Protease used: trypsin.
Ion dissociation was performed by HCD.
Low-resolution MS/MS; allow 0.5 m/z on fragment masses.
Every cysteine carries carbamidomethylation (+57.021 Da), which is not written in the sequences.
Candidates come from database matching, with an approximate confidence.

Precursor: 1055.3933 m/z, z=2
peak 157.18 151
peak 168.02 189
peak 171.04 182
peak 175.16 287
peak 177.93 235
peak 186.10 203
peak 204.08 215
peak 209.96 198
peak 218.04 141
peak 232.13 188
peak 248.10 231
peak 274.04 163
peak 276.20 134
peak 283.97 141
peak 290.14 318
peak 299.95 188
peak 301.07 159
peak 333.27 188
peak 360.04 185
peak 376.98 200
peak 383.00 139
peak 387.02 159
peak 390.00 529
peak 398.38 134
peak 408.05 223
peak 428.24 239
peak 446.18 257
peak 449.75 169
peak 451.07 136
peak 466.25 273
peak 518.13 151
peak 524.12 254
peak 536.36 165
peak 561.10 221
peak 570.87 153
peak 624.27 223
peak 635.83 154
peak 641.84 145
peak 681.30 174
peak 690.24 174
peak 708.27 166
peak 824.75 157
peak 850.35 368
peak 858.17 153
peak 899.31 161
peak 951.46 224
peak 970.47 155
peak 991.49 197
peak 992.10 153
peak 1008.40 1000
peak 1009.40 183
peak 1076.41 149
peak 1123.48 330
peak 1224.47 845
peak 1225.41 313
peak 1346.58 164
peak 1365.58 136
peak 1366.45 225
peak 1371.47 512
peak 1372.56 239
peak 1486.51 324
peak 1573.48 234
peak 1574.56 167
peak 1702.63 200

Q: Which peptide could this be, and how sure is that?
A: CSCESDFTDGTCEDLTGR
Probability: 99%

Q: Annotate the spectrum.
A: 1008.40: y9; 1224.47: y11; 390.00: b3-H2O; 1371.47: y12; 850.35: y7; 1123.48: y10; 1486.51: y13; 1225.41: y11 iso1; 175.16: y1; 446.18: y4; 1372.56: y12 iso1; 428.24: y4-H2O; 1573.48: y14; 248.10: b2; 951.46: y8; 624.27: b5; 408.05: b3; 561.10: y5; 1702.63: y15; 232.13: y2; 333.27: y3; 1009.40: y9 iso1; 690.24: y6; 1574.56: y14 iso1; 858.17: a7; 157.18: y1-H2O

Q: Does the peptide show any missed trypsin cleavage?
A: It has none.

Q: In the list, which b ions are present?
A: b2, b3 and b5.

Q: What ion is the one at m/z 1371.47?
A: At m/z 1371.47 the ion is y12, which denotes the last 12 residues (FTDGTCEDLTGR), charge 1+.

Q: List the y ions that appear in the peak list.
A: y1, y2, y3, y4, y5, y6, y7, y8, y9, y10, y11, y12, y13, y14 and y15.